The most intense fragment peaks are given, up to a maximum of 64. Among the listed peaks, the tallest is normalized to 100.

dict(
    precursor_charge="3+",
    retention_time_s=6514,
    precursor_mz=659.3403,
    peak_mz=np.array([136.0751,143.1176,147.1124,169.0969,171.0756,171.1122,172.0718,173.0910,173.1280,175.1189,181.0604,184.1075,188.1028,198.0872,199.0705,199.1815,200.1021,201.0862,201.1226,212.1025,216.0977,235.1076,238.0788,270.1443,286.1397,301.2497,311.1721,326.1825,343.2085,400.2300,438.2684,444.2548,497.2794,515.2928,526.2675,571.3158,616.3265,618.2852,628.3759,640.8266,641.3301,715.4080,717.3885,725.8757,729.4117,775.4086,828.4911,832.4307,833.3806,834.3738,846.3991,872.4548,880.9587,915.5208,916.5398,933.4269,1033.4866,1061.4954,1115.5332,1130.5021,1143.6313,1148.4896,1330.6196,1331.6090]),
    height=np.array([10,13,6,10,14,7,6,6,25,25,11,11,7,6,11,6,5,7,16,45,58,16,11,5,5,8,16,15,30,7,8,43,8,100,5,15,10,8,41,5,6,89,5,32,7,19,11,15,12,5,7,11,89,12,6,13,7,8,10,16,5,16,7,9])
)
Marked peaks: y1 = 175.1189; y3 = 343.2085; y4 = 444.2548; y5 = 515.2928; y6 = 628.3759; y7 = 715.4080; y8 = 828.4911; y9 = 915.5208; y11 = 1143.6313; y12^2+ = 640.8266; y14^2+ = 725.8757; y15^2+ = 775.4086; y16^2+ = 832.4307; y17^2+ = 880.9587; b2 = 216.0977; b5 = 526.2675; b8 = 833.3806; b10 = 1061.4954; y3-NH3 = 326.1825; y5-H2O = 497.2794; y17-NH3^2+ = 872.4548; b2-H2O = 198.0872; b2-NH3 = 199.0705; b11-H2O = 1130.5021; b13-H2O = 1330.6196; b13-NH3 = 1331.6090; a2 = 188.1028; a10 = 1033.4866; int GL-CO = 143.1176; int PA = 169.0969; int GL = 171.1122; int AT = 173.0910; int SL-CO = 173.1280; int NP-CO = 184.1075; int SL = 201.1226; int NP = 212.1025; int ATP = 270.1443; int PNV = 311.1721; int PNVGLD(na) = 618.2852; y12^2+ 13C = 641.3301
Rank 1: TNPNVGLDVESLSLATPAR, carrying a sodium ion in place of a proton (+21.982 Da) at an undetermined site
Estimated confidence: 0.90
Other contenders: none
Measured neutral mass: 1974.999 Da

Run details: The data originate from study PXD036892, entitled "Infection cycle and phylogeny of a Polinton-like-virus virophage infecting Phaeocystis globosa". The study isolates and characterises a virophage (PgVV-14T) that co-infects the alga Phaeocystis globosa together with the giant virus PgV-14T. Proteomics was done on purified viral particles, a virophage-only lysate, and infected versus control cells at early, middle and late infection (4, 6 and 8 h). Proteins were digested with trypsin. MS/MS fragmentation: HCD.